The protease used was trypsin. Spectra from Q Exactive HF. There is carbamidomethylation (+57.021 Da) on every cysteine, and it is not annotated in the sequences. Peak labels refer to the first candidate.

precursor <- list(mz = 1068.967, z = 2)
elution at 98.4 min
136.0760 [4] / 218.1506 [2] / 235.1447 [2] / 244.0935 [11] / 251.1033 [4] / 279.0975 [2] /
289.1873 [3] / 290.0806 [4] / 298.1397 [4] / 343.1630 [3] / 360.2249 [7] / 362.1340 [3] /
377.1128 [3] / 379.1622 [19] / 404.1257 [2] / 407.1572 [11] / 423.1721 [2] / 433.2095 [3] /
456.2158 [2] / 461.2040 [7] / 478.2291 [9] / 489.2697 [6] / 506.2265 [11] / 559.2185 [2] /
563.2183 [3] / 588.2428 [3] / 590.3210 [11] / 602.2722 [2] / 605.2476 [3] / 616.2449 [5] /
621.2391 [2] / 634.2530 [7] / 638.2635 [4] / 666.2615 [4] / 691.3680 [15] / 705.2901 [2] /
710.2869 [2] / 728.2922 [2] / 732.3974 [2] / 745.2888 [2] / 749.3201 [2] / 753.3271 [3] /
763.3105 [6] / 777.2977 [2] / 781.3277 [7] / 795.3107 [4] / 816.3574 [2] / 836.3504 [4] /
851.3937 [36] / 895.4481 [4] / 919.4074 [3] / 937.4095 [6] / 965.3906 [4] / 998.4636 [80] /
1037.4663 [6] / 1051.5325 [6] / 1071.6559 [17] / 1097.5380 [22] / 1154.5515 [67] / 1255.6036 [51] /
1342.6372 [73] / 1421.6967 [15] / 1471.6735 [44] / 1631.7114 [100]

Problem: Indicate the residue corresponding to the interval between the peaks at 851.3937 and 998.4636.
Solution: They sit 147.0699 apart, and that matches phenylalanine (F) (residue mass 147.0684).

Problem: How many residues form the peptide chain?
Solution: Number of residues: 20.

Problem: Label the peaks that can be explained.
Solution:
- 218.1506: y2 +AK
- 289.1873: y3 +A
- 360.2249: y4 +A
- 489.2697: y5 +E
- 590.3210: y6 +T
- 691.3680: y7 +T
- 851.3937: y8 +C
- 998.4636: y9 +F
- 1097.5380: y10 +V
- 1154.5515: y11 +G
- 1255.6036: y12 +T
- 1342.6372: y13 +S
- 1471.6735: y14 +E
- 1631.7114: y15 +C
- 816.3574: y15++
- 244.0935: b3 +GAD
- 407.1572: b4 +Y
- 506.2265: b5 +V
- 666.2615: b6 +C
- 795.3107: b7 +E
- 777.2977: b7-H2O
- 379.1622: a4
- 478.2291: a5
- 638.2635: a6
- 251.1033: internal DY-CO
- 279.0975: internal DY
- 290.0806: internal CE
- 343.1630: internal EAAA
- 377.1128: internal CES
- 423.1721: internal YVC
- 136.0760: Imm-Y

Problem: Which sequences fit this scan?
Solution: GADYVCESTGVFCTTEAAAK
Est. probability: 0.99